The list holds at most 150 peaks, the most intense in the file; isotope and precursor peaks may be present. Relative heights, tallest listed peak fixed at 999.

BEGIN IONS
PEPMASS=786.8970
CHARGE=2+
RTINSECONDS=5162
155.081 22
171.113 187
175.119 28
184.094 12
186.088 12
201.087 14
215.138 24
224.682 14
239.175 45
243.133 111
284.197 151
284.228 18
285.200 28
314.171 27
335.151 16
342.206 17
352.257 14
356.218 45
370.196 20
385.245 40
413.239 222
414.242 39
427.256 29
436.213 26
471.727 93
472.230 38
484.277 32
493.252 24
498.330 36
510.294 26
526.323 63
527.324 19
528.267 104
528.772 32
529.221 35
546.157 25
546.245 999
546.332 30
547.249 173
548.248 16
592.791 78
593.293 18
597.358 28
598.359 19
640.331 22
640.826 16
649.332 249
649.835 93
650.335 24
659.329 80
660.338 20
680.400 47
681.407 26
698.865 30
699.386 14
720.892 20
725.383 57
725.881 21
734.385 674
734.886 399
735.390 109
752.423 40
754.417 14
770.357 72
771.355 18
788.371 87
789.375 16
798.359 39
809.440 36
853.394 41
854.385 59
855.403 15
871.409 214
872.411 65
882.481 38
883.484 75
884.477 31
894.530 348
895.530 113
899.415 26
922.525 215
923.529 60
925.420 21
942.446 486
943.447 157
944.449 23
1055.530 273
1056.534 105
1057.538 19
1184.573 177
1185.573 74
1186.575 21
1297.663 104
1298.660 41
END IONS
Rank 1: TRM[Oxidation]INYFLLDDR
Confidence in the match: 0.65
Neutral mass: 1571.779 Da
Ion assignments:
y1: 175.12
b7 2+: 471.73
b7 2+ iso1: 472.23
b8 2+: 528.27
b8 2+ iso1: 528.77
b7-NH3: 925.42
b7: 942.45
b7 iso1: 943.45
b7 iso2: 944.45
b8: 1055.53
b8 iso1: 1056.53
b8 iso2: 1057.54

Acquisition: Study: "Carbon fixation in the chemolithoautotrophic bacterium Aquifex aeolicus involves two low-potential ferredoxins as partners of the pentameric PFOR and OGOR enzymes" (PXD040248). Sample organism: Aquifex aeolicus. Sample details: strain: VF5; material: cells; medium: SME mineral medium with H2/CO2 and thiosulfate; time: late exponential phase; extract: soluble fraction. The peptides result from digestion with trypsin. Peptides were fragmented with HCD and the spectra were recorded on Q Exactive.